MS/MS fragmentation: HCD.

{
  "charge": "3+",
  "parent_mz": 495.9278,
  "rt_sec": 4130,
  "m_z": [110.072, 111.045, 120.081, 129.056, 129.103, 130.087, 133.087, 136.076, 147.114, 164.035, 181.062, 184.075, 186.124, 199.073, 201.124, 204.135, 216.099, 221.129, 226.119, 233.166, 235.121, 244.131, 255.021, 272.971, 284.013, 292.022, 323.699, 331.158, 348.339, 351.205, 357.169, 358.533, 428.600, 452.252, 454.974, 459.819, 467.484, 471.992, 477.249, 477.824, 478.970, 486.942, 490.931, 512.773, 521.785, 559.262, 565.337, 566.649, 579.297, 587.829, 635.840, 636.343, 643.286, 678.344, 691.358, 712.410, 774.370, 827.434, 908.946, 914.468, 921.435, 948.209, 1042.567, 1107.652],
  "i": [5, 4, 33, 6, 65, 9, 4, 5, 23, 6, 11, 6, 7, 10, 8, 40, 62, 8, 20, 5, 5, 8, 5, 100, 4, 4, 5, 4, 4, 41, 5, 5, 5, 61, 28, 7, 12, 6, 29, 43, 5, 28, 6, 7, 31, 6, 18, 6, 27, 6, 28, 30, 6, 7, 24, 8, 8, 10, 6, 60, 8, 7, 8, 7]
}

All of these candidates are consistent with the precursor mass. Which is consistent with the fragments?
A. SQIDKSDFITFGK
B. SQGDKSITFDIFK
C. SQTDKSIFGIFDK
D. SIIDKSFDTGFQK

The peptide is SQIDKSDFITFGK (A).

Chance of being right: 99%
Peaks accounted for: 129.103 -> y_1-H2O, 216.099 -> b_2, 452.252 -> y_4, 914.468 -> y_8, 351.205 -> y_3, 204.135 -> y_2, 120.081 -> Imm-F, 521.785 -> y_9^2, 636.343 -> y_11^2 iso1, 635.840 -> y_11^2, 579.297 -> y_10^2, 691.358 -> y_12-NH3^2, 147.114 -> y_1, 565.337 -> y_5, 199.073 -> b_2-NH3, 827.434 -> y_7, 130.087 -> y_1-NH3, 774.370 -> b_7, 921.435 -> b_8, 712.410 -> y_6, 244.131 -> DK internal, 1042.567 -> y_9, 186.124 -> y_2-H2O